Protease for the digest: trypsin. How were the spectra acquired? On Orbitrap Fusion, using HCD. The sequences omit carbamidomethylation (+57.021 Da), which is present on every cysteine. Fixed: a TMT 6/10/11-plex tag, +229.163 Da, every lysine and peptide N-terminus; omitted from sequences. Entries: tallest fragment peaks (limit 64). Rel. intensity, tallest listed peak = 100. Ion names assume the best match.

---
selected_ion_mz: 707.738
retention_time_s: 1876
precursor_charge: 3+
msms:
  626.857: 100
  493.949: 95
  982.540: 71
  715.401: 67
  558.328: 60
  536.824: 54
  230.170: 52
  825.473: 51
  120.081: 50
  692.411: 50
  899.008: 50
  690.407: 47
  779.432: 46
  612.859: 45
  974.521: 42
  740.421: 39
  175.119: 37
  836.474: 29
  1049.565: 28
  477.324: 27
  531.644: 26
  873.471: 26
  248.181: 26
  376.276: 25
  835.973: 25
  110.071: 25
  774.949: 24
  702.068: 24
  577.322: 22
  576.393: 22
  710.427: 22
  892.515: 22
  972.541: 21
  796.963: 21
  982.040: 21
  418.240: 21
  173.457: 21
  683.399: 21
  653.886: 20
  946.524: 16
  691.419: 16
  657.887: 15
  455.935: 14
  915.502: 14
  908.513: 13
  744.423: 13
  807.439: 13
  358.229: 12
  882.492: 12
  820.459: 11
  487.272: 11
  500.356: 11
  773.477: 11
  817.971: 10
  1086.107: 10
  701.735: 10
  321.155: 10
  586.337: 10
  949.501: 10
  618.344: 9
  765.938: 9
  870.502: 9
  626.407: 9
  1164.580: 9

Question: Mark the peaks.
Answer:
175.119 y1
692.411 y5
807.439 y6
1049.565 y8
817.971 y11++
882.492 y12++
358.229 b1
487.272 b2
536.824 b5++
657.887 b7++
715.401 b8++
779.432 b9++
835.973 b10++
892.515 b11++
321.155 y2-NH3
701.735 p-H2O+++
702.068 p-NH3+++
230.170 tag ion
836.474 b10++ 13C

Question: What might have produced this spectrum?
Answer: QELKDIEDQILYR [confident, 99%]
Probable second peptide in the scan: M[+15.9949]SLIFANQTEEDILVR/3 at m/z 708.71, with y4 500.356, b3 577.322, b4 690.407, y6 744.423, y7 873.471, b6 908.513, y8 974.521